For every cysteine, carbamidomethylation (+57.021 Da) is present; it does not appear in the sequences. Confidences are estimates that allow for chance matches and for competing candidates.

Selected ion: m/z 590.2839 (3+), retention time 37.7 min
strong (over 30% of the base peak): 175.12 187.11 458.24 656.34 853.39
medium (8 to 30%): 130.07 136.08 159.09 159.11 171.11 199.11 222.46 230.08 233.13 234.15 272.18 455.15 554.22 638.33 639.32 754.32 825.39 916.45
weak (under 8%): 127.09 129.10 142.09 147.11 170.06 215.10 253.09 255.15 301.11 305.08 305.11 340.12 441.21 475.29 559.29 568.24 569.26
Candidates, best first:
1. WLSDHDVPYPTPADR [0.90]
Modifications: none; Mass error: +4.6 ppm; Matched intensity: 77%; Protein match: MSC1 protein (SMACR_07332, A0A8S8ZCX6); Measured neutral mass: 1767.830 Da; Residues the ladder does not order: W1-D6, P8-Y9, P12-D14
What each peak is: 136.08 [immonium Y]; 159.09 [immonium W]; 171.11 [int PT-CO]; 175.12 [y1]; 187.11 [int DV-CO]; 199.11 [int PT]; 215.10 [int DV]; 253.09 [int DH]; 272.18 [a2]; 340.12 [int SDH]; 441.21 [y4-NH3]; 455.15 [int SDHD]; 458.24 [y4]; 559.29 [y5]; 638.33 [y6-H2O]; 639.32 [y6-NH3]; 656.34 [y6]; 754.32 [b6]; 825.39 [a7]; 853.39 [b7]; 916.45 [y8]

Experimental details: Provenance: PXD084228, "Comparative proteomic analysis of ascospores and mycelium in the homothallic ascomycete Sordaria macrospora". Sample source (organism): Sordaria macrospora. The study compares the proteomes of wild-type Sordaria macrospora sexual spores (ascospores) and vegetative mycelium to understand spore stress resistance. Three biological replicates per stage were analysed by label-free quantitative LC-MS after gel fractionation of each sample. The protease here was trypsin. Recorded with HCD fragmentation (instrument: Q Exactive HF).